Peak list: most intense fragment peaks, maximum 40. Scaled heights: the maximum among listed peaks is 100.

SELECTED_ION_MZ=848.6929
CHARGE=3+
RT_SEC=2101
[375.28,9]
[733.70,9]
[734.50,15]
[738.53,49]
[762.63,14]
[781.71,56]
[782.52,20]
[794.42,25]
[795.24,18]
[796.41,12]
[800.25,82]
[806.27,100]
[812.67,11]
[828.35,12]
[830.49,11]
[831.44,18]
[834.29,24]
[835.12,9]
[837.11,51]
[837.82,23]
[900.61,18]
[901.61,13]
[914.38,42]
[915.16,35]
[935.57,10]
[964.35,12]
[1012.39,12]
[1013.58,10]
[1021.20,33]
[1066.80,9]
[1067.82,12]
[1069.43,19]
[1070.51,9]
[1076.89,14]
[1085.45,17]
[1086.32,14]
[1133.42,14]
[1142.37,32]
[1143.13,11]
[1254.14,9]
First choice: NFIELC[+57.0215]SGNVSTDTYESGNRDK plus a calcium ion in place of two protons (+37.947 Da), site not determined, 40%; anything else, 60%
Precursor neutral mass: 2543.057 Da
What each peak is: {"b13++": 738.53, "y18++": 1021.20, "y20++ or b20++": 1142.37, "y9": 1069.43, "y19++": 1085.45, "y17++": 964.35, "y14++": 812.67, "b3": 375.28, "y9 13C": 1070.51}

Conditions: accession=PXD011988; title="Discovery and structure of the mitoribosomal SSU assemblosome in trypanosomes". The sample was obtained from Trypanosoma brucei brucei TREU927. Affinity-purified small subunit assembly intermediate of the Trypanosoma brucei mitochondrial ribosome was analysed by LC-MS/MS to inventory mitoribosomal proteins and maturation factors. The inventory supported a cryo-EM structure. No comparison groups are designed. The sample: strain: TREU927; material: affinity-purified mitoribosomal small subunit assembly intermediate. The peptides result from digestion with trypsin. Mass spectrometer used: LTQ Orbitrap Elite. Fragments were measured at unit resolution, so match them within 0.5 m/z.